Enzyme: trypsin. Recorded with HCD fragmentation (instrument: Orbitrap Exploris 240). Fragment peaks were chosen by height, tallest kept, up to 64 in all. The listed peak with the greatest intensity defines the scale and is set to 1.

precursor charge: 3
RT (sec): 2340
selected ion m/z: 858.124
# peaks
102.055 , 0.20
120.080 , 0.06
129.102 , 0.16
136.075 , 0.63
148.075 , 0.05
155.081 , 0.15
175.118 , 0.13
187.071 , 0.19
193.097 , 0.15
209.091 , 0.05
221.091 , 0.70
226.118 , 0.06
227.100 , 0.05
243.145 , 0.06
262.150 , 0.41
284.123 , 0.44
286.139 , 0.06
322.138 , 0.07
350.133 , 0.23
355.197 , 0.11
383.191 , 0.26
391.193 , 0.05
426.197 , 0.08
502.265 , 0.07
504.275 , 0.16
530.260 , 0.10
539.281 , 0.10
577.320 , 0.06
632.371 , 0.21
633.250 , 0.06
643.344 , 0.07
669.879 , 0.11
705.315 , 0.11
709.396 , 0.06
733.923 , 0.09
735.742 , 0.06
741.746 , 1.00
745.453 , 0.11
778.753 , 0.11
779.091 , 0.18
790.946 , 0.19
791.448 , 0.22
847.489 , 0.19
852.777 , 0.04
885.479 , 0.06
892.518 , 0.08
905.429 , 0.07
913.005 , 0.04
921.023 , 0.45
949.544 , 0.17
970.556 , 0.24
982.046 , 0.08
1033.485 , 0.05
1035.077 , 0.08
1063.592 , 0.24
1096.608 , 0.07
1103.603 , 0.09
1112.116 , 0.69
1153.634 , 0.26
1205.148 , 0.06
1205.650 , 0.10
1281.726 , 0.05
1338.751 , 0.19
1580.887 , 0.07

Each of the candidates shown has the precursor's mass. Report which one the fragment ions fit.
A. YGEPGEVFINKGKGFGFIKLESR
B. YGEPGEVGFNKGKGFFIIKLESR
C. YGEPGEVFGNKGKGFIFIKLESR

YGEPGEVFINKGKGFGFIKLESR, choice A. Matching b and y ions: 27 for A, 16 for B and 17 for C.

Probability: 0.99
Fragment assignments:
ion	m/z
y1	175.12
y2	262.15
y3	391.19
y4	504.28
y5	632.37
y6	745.45
y7	892.52
y8	949.54
y9	1096.61
y10	1153.63
y10 2+	577.32
y11	1281.73
y12	1338.75
y12 2+	669.88
y13 2+	733.92
y14	1580.89
y14 2+	790.95
y15 2+	847.49
y16 2+	921.02
y17 2+	970.56
y18 2+	1035.08
y19 2+	1063.59
y20 2+	1112.12
y20 3+	741.75
y22 2+	1205.15
b2	221.09
b3	350.13
b6	633.25
y20-NH3 2+	1103.60
a2	193.10
a3	322.14
PG internal	155.08
GE internal	187.07
EP-H2O internal	209.09
EP internal	227.10
NK internal	243.15
GEP internal	284.12
GEV internal	286.14
PGEV internal	383.19
PGEVF internal	530.26
PGEVFI internal	643.34
imm E	102.06
imm F	120.08
imm Y	136.08
y14 2+ 13C	791.45
y22 2+ 13C	1205.65